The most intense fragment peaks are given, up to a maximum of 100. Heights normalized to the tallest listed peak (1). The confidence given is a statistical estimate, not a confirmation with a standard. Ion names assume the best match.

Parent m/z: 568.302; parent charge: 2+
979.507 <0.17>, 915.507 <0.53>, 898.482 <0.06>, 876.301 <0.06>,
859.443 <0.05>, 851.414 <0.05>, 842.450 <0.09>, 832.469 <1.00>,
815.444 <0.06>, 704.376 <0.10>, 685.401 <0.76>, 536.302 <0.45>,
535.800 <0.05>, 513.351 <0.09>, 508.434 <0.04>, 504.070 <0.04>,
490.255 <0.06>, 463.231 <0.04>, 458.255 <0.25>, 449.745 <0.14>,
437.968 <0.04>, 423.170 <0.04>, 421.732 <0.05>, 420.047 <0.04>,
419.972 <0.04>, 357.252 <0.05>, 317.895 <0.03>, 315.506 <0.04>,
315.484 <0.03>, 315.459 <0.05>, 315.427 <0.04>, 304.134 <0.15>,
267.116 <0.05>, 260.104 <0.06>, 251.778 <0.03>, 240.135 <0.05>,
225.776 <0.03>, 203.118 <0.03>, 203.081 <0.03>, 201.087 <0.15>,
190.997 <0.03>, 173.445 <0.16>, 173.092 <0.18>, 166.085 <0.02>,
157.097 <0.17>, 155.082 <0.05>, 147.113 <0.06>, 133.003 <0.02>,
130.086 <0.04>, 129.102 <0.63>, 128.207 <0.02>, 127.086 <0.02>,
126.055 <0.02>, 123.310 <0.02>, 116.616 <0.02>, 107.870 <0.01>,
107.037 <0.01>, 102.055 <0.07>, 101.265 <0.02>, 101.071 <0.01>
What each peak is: 832.469: y7, 685.401: y6, 129.102: a2, 915.507: y8-CH4SO, 536.302: prec-CH4SO(2+), 458.255: y8-CH4SO(2+), 979.507: y8, 157.097: b2, 304.134: b3, 513.351: y4, 815.444: y7-NH3, 147.113: y1, 490.255: y8(2+), 240.135: b3-CH4SO, 357.252: y3, 130.086: y1-NH3
Leading candidate: GVM[+15.9949]FGDRPLK 99%
PTMs: oxidation on M3
Formula: C50H82N14O14S
Theoretical neutral mass: 1134.5856 Da
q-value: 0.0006
From protein: Splicing regulatory glutamine/lysine-rich protein 1 (SREK1, Q8WXA9)
Organism: Homo sapiens
Observed mass: 1134.589 Da

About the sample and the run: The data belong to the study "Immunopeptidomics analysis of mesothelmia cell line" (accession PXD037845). Sample organism: Homo sapiens. The analysis was done without digesting the sample with a protease. For these measurements the instrument was Orbitrap Fusion.